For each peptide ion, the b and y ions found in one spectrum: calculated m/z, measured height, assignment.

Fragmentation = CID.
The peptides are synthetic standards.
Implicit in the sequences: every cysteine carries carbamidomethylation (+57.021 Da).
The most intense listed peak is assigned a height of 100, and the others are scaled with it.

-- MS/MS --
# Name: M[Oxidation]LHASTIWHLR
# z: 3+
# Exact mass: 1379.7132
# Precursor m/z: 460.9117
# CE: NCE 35
mass/charge  INTENSITY  ion
175.1190  19  y1
213.1346  17  y3^2+
235.1150  4  b4^2+
261.1267  13  b2
278.6310  3  b5^2+
288.2030  30  y2
306.1743  39  y4^2+
329.1549  7  b6^2+
362.7163  10  y5^2+
398.1856  18  b3
413.2401  13  y6^2+
425.2619  100  y3
469.2228  10  b4
478.7366  8  b8^2+
492.2747  26  y8^2+
547.2660  20  b9^2+
556.2548  41  b5
560.8041  64  y9^2+
603.8080  12  b10^2+
611.3412  78  y4
617.3462  22  y10^2+
657.3025  27  b6
724.4253  3  y5
770.3865  25  b7
825.4730  1  y6
912.5050  3  y7
956.4658  5  b8
983.5421  1  y8

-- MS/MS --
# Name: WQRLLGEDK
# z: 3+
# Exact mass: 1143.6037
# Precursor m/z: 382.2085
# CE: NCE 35
mass/charge  INTENSITY  ion
131.5735  1  y2^2+
147.1128  19  y1
196.0948  1  y3^2+
224.6055  1  y4^2+
236.1268  2  b3^2+
262.1397  62  y2
281.1476  3  y5^2+
292.6688  10  b4^2+
315.1452  12  b2
337.6896  2  y6^2+
349.2108  33  b5^2+
377.7216  9  b6^2+
391.1823  2  y3
415.7402  52  y7^2+
442.2429  30  b7^2+
448.2038  57  y4
471.2463  91  b3
479.7694  100  y8^2+
499.7563  35  b8^2+
561.2878  13  y5
584.3303  4  b4
674.3719  1  y6
697.4144  6  b5
754.4359  1  b6
883.4785  1  b7

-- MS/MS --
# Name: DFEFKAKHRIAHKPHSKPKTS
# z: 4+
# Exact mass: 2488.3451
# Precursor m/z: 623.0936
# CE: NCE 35
mass/charge  INTENSITY  ion
187.4516  1  y5^3+
207.0975  6  y2
262.1486  1  y7^3+
263.1026  16  b2
280.6738  1  y5^2+
294.4995  2  y8^3+
324.1898  1  y6^2+
334.1579  1  b5^2+
335.1714  2  b8^3+
335.1925  2  y3
337.1978  1  y9^3+
382.8841  1  y10^3+
387.2051  1  b9^3+
392.1452  20  b3
432.2453  32  y4
433.7240  5  b7^2+
441.2456  42  y8^2+
444.2578  2  y12^3+
494.2651  1  b12^3+
496.2916  9  y13^3+
502.2534  11  b8^2+
505.2931  9  y9^2+
536.9634  27  b13^3+
541.9778  37  y14^3+
560.3402  14  y5
569.3143  19  b14^3+
580.3040  15  b9^2+
584.6761  18  y15^3+
608.3552  78  y16^3+
615.0007  84  b15^3+
636.8460  6  b10^2+
647.3723  19  y6
651.0535  32  y17^3+
665.8831  18  y12^2+
672.3646  7  b11^2+
686.7097  21  b17^3+
700.0764  100  y18^3+
719.0606  14  b18^3+
738.3457  20  b6
740.8940  23  b12^2+
743.0905  90  y19^3+
743.9337  55  y13^2+
761.7589  85  b19^3+
784.4312  11  y7
792.1133  2  y20^3+
795.4415  48  b20^3+
804.9415  92  b13^2+
812.4631  5  y14^2+
853.4679  2  b14^2+
866.4407  8  b7
876.5106  3  y15^2+
881.4839  34  y8
912.0292  6  y16^2+
921.9974  3  b15^2+
965.5134  1  b16^2+
976.0767  2  y17^2+
1003.4996  1  b8
1009.5789  1  y9
1029.5608  14  b17^2+
1049.6108  1  y18^2+
1078.0873  1  b18^2+
1114.1322  1  y19^2+
1146.6378  1  y10
1159.6007  1  b9
1192.6586  1  b20^2+
1217.6749  2  y11
1272.6848  1  b10
1330.7590  1  y12
1343.7219  1  b11
1480.7808  1  b12
1608.8757  1  b13

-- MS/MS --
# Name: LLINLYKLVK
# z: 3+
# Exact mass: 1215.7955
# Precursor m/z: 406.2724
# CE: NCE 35
mass/charge  INTENSITY  ion
123.5942  1  y2^2+
147.1128  1  y1
227.1754  8  b2
244.1838  1  y4^2+
246.1812  1  y2
325.7154  1  y5^2+
340.2595  1  b3
359.2653  1  y3
382.2574  1  y6^2+
439.2789  3  y7^2+
454.3024  1  b4
486.3181  1  b8^2+
487.3603  1  y4
495.8210  100  y8^2+
535.8522  1  b9^2+
552.3630  15  y9^2+
567.3865  1  b5
650.4236  1  y5
730.4498  1  b6
763.5076  1  y6
858.5447  1  b7
877.5505  1  y7
971.6288  1  b8

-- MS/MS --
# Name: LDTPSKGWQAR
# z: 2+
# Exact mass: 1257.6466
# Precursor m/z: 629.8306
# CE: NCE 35
mass/charge  INTENSITY  ion
175.1190  1  y1
229.1183  2  b2
246.1561  1  y2
309.1613  1  y5^2+
330.1660  2  b3
350.1872  1  b7^2+
373.2088  3  y6^2+
374.2146  2  y3
416.7249  5  y7^2+
427.2187  1  b4
443.2269  1  b8^2+
465.2512  30  y8^2+
507.2562  13  b9^2+
514.2507  1  b5
515.7751  100  y9^2+
560.2939  3  y4
573.2885  3  y10^2+
617.3154  17  y5
642.3457  1  b6
699.3672  1  b7
745.4104  3  y6
832.4424  4  y7
885.4465  1  b8
929.4952  11  y8
1013.5051  1  b9
1030.5428  1  y9
1084.5422  1  b10
1145.5698  1  y10

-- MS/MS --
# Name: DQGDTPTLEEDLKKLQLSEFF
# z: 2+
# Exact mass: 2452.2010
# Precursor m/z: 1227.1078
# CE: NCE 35
mass/charge  INTENSITY  ion
416.1412  1  b4
442.1973  1  y3
517.1889  6  b5
529.2293  1  y4
614.2416  1  b6
626.8687  1  y10^2+
642.3134  3  y5
684.3821  1  y11^2+
715.2893  2  b7
748.9034  3  y12^2+
770.3719  7  y6
785.8834  1  b14^2+
828.3734  10  b8
842.4254  3  b15^2+
869.9667  2  y14^2+
883.4560  5  y7
906.4547  5  b16^2+
920.4905  3  y15^2+
957.4160  11  b9
962.9968  19  b17^2+
969.0170  44  y16^2+
1006.5128  6  b18^2+
1011.5510  28  y8
1019.5408  100  y17^2+
1071.0341  26  b19^2+
1077.0542  5  y18^2+
1086.4586  9  b10
1105.5649  28  y19^2+
1139.6459  15  y9
1144.5682  21  b20^2+
1169.5942  58  y20^2+
1201.4855  10  b11
1252.7300  24  y10
1314.5696  11  b12
1367.7570  12  y11
1442.6646  5  b13
1496.7996  17  y12
1570.7595  10  b14
1625.8422  22  y13
1683.8436  12  b15
1738.9261  5  y14
1811.9021  13  b16
1839.9739  2  y15
1924.9862  2  b17
1937.0266  13  y16

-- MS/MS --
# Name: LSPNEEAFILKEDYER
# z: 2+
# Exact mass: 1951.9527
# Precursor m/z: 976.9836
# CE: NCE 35
mass/charge  INTENSITY  ion
304.1616  1  y2
412.2191  1  b4
467.2249  9  y3
533.2824  1  y8^2+
541.2617  2  b5
582.2518  5  y4
642.3351  1  y10^2+
670.3043  1  b6
686.3614  1  b12^2+
706.8564  1  y11^2+
711.2944  11  y5
741.3414  1  b7
771.3777  3  y12^2+
825.4065  1  b14^2+
828.3992  2  y13^2+
839.3893  14  y6
876.9256  100  y14^2+
888.4098  3  b8
920.4416  11  y15^2+
952.4734  18  y7
1001.4938  3  b9
1065.5575  10  y8
1114.5779  2  b10
1212.6259  11  y9
1242.6729  1  b11
1283.6631  10  y10
1371.7155  2  b12
1412.7056  5  y11
1486.7424  5  b13
1541.7482  1  y12
1649.8058  1  b14
1655.7911  1  y13
1752.8439  1  y14
1778.8483  1  b15

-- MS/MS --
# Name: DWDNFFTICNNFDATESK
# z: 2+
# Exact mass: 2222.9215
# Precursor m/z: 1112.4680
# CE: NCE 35
mass/charge  INTENSITY  ion
363.1874  1  y3
417.1405  1  b3
464.2351  7  y4
513.2303  1  y9^2+
531.1834  3  b4
535.2722  8  y5
593.2457  2  y10^2+
649.7877  1  y11^2+
650.2991  14  y6
678.2518  15  b5
700.3115  1  y12^2+
797.3676  10  y7
825.3203  15  b6
847.3799  2  y14^2+
904.4014  2  y15^2+
911.4105  12  y8
926.3679  8  b7
961.9149  10  y16^2+
1025.4534  20  y9
1039.4520  17  b8
1054.9546  3  y17^2+
1185.4841  100  y10
1199.4827  5  b9
1298.5681  30  y11
1313.5255  3  b10
1399.6158  50  y12
1427.5685  3  b11
1546.6842  26  y13
1574.6368  9  b12
1689.6638  4  b13
1693.7527  6  y14
1760.7009  2  b14
1807.7955  1  y15
1861.7487  2  b15
1922.8225  1  y16
1990.7913  2  b16

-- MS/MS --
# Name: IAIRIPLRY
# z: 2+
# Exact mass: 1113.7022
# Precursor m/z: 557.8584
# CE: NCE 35
mass/charge  INTENSITY  ion
182.0812  5  y1
185.1284  9  b2
274.6632  1  y4^2+
284.2025  1  b5^2+
298.2125  3  b3
331.2052  1  y5^2+
332.7289  2  b6^2+
338.1823  4  y2
389.2709  1  b7^2+
409.2558  4  y6^2+
451.2664  3  y3
454.3136  42  b4
465.7978  8  y7^2+
467.3214  100  b8^2+
501.3164  6  y8^2+
548.3191  60  y4
567.3977  14  b5
661.4032  41  y5
664.4504  4  b6
777.5345  36  b7
817.5043  1  y6
930.5883  1  y7
933.6356  3  b8
1001.6255  1  y8

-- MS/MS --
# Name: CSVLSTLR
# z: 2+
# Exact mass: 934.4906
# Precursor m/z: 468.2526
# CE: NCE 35
mass/charge  INTENSITY  ion
175.1190  8  y1
248.0699  22  b2
288.2030  7  y2
295.1870  2  y5^2+
347.1384  48  b3
388.2372  1  y7^2+
389.2507  20  y3
460.2224  82  b4
476.2827  73  y4
547.2545  3  b5
589.3668  100  y5
648.3021  1  b6
688.4352  57  y6
761.3862  3  b7
775.4672  3  y7

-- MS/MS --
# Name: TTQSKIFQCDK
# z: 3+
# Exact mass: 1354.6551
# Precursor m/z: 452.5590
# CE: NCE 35
mass/charge  INTENSITY  ion
131.5735  1  y2^2+
147.1128  1  y1
203.1026  14  b2
262.1397  1  y2
330.1898  1  b6^2+
331.1612  1  b3
349.1523  3  y5^2+
403.7240  1  b7^2+
405.6944  2  y6^2+
418.1932  1  b4
422.1704  5  y3
467.7533  1  b8^2+
469.7419  1  y7^2+
513.2579  18  y8^2+
546.2882  2  b5
547.7686  1  b9^2+
550.2290  2  y4
577.2872  100  y9^2+
605.2820  1  b10^2+
627.8110  9  y10^2+
659.3723  1  b6
697.2974  2  y5
806.4407  1  b7
810.3815  1  y6
934.4993  1  b8
938.4764  1  y7
1025.5084  1  y8

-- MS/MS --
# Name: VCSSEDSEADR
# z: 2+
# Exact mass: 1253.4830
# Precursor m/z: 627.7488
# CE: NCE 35
mass/charge  INTENSITY  ion
260.1064  20  b2
289.1324  1  y5^2+
290.1459  2  y2
347.1384  3  b3
361.1830  6  y3
411.1672  1  y7^2+
434.1704  2  b4
490.2256  5  y4
498.1992  1  y9^2+
563.2130  4  b5
577.2576  15  y5
578.2146  45  y10^2+
678.2399  7  b6
692.2845  19  y6
765.2720  1  b7
821.3271  14  y7
894.3146  3  b8
908.3592  20  y8
965.3517  2  b9
995.3912  100  y9
1080.3787  6  b10
1155.4219  2  y10

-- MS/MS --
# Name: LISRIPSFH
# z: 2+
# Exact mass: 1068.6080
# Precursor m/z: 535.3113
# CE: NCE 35
mass/charge  INTENSITY  ion
156.0768  14  y1
227.1754  7  b2
244.1186  1  y4^2+
292.2000  2  b5^2+
303.1452  8  y2
314.2074  3  b3
340.7263  1  b6^2+
384.2423  2  b7^2+
390.1772  6  y3
422.2272  22  y7^2+
457.7766  5  b8^2+
470.3085  26  b4
478.7693  14  y8^2+
487.2299  88  y4
583.3926  80  b5
600.3140  4  y5
680.4454  5  b6
756.4152  3  y6
767.4774  15  b7
843.4471  68  y7
914.5458  100  b8
956.5312  4  y8